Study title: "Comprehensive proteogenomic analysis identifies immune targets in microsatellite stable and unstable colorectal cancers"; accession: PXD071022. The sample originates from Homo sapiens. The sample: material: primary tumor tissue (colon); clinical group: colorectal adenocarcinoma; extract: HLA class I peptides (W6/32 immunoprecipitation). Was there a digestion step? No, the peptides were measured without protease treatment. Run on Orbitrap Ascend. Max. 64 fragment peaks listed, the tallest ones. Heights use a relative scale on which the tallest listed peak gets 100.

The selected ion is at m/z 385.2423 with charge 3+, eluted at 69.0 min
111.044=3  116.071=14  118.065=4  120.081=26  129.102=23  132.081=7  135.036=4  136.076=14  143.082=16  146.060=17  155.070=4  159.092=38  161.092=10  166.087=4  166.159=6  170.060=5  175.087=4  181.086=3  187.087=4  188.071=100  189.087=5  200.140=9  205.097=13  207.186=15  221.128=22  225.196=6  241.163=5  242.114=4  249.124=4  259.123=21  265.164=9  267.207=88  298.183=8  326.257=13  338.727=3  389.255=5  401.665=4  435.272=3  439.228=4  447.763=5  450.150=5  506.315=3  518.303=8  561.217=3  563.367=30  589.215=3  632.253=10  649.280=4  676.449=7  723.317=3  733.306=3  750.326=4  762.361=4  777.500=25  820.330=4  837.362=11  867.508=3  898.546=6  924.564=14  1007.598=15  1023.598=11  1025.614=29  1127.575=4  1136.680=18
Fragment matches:
ion	m/z
y3	435.272
y4	563.367
y5	676.449
y5 2+	338.727
y6	777.500
y6 2+	389.255
y7	924.564
y8	1025.614
y8-H2O	1007.598
F immonium	120.081
Rank 1: KTFTIKRFL, probability 99%
Elemental formula: C56H92N14O12; Matched intensity: 20%; Bond coverage: 6 of 8; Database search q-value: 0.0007; Protein match: Ribosomal protein eL39-like 2 (RPL39L, Q96EH5); Species: Homo sapiens; Observed mass: 1152.705 Da